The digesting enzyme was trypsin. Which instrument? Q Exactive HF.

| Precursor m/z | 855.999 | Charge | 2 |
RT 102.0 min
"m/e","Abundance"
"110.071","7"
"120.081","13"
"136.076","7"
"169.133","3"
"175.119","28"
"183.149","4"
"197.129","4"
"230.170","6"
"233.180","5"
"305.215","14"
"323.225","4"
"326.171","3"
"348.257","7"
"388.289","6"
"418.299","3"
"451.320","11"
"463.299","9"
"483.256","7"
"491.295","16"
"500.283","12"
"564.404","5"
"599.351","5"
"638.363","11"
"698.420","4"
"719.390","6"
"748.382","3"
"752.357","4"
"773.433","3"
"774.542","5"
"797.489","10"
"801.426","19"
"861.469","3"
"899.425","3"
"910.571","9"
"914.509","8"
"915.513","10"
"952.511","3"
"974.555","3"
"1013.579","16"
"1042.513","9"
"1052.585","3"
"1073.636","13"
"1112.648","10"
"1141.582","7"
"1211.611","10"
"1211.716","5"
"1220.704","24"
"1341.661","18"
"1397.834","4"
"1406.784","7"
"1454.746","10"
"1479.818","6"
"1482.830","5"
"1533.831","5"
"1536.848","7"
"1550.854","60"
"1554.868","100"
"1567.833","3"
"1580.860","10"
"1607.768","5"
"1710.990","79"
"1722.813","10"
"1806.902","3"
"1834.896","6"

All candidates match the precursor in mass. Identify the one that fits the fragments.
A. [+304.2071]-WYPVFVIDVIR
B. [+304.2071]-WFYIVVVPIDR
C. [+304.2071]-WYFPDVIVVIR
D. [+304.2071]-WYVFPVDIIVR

It's B: [+304.2071]-WFYIVVVPIDR. Matching the b and y ions to the spectrum gives 4 for A, 15 for B, 6 for C and 4 for D.

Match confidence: near certain, 99%
Marked peaks: 175.119 = y1 +R, 500.283 = y4 +PID, 599.351 = y5 +V, 698.420 = y6 +V, 797.489 = y7 +V, 910.571 = y8 +I, 1073.636 = y9 +Y, 1220.704 = y10 +F, 491.295 = b1 +[+304.2071]-W, 638.363 = b2 +F, 801.426 = b3 +Y, 914.509 = b4 +I, 1013.579 = b5 +V, 1112.648 = b6 +V, 1211.716 = b7 +V, 483.256 = y4-NH3, 463.299 = a1, 773.433 = a3, 1710.990 = p, 326.171 = internal PID, 120.081 = imm(F), 136.076 = imm(Y), 305.215 = cleaved tag